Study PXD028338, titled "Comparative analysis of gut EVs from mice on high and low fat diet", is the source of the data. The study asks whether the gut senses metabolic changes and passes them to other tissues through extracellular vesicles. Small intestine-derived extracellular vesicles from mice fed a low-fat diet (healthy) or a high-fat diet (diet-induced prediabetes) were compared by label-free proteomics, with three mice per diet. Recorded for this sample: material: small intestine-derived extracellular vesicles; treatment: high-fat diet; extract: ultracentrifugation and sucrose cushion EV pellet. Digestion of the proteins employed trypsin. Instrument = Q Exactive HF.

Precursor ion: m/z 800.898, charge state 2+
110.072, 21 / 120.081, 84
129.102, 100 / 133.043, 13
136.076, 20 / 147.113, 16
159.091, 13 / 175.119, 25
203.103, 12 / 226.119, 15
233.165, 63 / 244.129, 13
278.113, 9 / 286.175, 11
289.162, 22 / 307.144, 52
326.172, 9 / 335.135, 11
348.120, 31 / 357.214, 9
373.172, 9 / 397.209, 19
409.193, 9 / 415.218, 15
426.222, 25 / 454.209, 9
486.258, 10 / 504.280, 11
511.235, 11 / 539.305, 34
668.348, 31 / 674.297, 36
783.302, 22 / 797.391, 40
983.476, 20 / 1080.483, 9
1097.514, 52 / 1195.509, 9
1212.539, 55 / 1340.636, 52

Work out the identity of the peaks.
110.072 = Imm-H | 120.081 = Imm-F | 159.091 = Imm-W | 175.119 = y(1) | 233.165 = a(2) | 244.129 = int KD | 289.162 = y(2) | 357.214 = int IKD | 409.193 = y(3)-NH3 | 426.222 = y(3) | 504.280 = b(4) | 539.305 = y(4) | 668.348 = y(5) | 797.391 = y(6) | 983.476 = y(7) | 1080.483 = y(8)-NH3 | 1097.514 = y(8) | 1195.509 = y(9)-NH3 | 1212.539 = y(9) | 1340.636 = y(10)

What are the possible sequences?
FIKDNWEELHNR
P(correct): 0.99

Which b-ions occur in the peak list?
b4.

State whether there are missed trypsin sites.
Cleavage was missed after K3, for a total of 1.

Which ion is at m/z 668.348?
The ion y(5) gives the peak at m/z 668.348; it corresponds to the last 5 residues (ELHNR), charge 1+.

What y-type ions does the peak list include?
y1, y2, y3, y4, y5, y6, y7, y8, y9 and y10.